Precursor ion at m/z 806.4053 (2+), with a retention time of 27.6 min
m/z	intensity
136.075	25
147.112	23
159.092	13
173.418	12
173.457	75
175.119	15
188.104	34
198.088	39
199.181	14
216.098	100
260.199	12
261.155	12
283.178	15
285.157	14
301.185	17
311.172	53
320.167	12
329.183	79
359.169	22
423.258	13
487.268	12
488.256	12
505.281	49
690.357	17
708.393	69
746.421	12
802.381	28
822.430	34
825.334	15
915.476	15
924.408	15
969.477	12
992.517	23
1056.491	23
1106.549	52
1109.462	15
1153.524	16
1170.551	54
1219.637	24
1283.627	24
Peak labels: imm Y 136.075; y1 147.112; a2 188.104; b2-H2O 198.088; b2 216.098; y2 260.199; a3 301.185; b3-H2O 311.172; b3 329.183; y3 423.258; y12-NH3++ 690.357; y6 708.393; y7 822.430; y8 969.477; y9 1056.491; y10-CH4SO 1106.549; y10-NH3 1153.524; y10 1170.551; y11-CH4SO 1219.637; y11 1283.627
Likeliest peptide: NTLINSM(ox)NPSTYLK
Reliability: near certain, 99%
Mods: oxidation on M7
Formula: C69H114N18O24S
Precursor error: -0.8 ppm
Cleavages seen: 10 of 13
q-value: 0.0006
Protein: Creatinase (HMPREF0397_1178, D5RD93)
Protein's organism: Fusobacterium nucleatum

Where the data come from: The sample is from Fusobacterium nucleatum subsp. nucleatum ATCC 23726. Sample details: strain: ATCC 23726. The protein sample was treated with trypsin for digestion. Fragmentation by HCD; spectra measured on Orbitrap Fusion.